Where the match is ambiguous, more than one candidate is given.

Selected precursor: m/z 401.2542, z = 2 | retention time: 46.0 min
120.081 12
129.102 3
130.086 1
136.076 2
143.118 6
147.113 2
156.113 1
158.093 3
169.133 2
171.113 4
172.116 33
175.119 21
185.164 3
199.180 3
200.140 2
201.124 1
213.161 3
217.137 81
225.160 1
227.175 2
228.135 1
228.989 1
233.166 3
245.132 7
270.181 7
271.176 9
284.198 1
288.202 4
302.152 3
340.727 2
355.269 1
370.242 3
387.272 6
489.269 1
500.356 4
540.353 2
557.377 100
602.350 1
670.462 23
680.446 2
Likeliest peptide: MIGIVLR
Certainty: confident
Formula: C36H68N10O8S; Theoretical neutral mass: 800.4942 Da; Matched intensity: 79%; Backbone bonds with an ion: 6 of 6; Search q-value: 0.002; Observed mass: 800.494 Da; Peptide ends: one end was not made by the enzyme; Residues whose order the peaks leave open: none
Fragment ions: 175.12 y1 | 288.20 y2 | 387.27 y3 | 500.36 y4 | 557.38 y5 | 670.46 y6 | 245.13 b2 | 302.15 b3 | 158.09 y1-17 | 271.18 y2-17 | 370.24 y3-17 | 540.35 y5-17 | 217.14 a2 | 143.12 internal-IG-28 | 171.11 internal-IG | 185.16 internal-IV-28 | 213.16 internal-IV | 270.18 internal-GIV | 284.20 internal-IGI

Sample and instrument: Experimental condition: organism: Metallosphaera javensis; material: whole cells; treatment: none (host monoculture). enzyme=trypsin. Recorded with HCD fragmentation (instrument: Orbitrap Exploris 480).